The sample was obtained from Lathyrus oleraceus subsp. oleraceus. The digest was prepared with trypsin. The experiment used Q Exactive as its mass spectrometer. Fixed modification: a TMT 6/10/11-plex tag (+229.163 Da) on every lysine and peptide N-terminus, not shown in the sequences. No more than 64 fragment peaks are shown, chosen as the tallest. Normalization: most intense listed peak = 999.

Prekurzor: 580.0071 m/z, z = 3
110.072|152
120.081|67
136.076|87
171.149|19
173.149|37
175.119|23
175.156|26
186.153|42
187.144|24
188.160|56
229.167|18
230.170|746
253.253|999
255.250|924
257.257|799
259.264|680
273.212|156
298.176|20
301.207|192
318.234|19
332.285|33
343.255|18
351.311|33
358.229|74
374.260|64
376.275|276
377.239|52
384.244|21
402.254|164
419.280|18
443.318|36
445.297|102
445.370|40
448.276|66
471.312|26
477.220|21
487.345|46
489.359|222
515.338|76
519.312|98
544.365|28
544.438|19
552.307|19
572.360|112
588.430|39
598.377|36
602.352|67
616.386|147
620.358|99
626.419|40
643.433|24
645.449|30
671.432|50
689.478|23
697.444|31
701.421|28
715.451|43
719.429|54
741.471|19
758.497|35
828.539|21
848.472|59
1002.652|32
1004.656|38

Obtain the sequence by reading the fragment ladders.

For precursor m/z 580.0071 and charge 3+: neutral mass 1736.999 Da.

y ions, from the C-terminus, starting at water plus a proton (19.018):
y1 376.275: +357.257 = K(+229.16)
y2 489.359: +113.084 = L/I
y3 626.419: +137.060 = H
Last y ion to whole peptide (MH+): 1111.59 = a gap, left open

b-ion ladder, read starting at the N-terminus, from a single proton (1.007):
b1 377.239: +376.232 = F with the terminal +229.16
b2 448.276: +71.037 = A
b3 519.312: +71.036 = A
b4 620.358: +101.046 = T
b5 719.429: +99.071 = V
b6 848.472: +129.043 = E

b 848.472 plus y 626.419 differs from the neutral mass plus two protons by 264.12 = possibly T + Y (order not shown)

Result: FAATVE[264.12]HLK, incomplete where a mass is shown. L = Leu or Ile.

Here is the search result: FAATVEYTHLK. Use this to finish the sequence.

- YT: calculated 264.111, observed 264.12
Total: 1736.987 Da calculated, 1736.999 Da from the precursor.

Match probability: 90%
Peak assignments: [(110.07, "H immonium"), (120.08, "F immonium"), (136.08, "Y immonium"), (230.17, "whole tag"), (376.28, "y1"), (377.24, "b1"), (448.28, "b2"), (489.36, "y2"), (519.31, "b3"), (602.35, "b4-H2O"), (620.36, "b4"), (626.42, "y3"), (701.42, "b5-H2O"), (719.43, "b5"), (848.47, "b6")]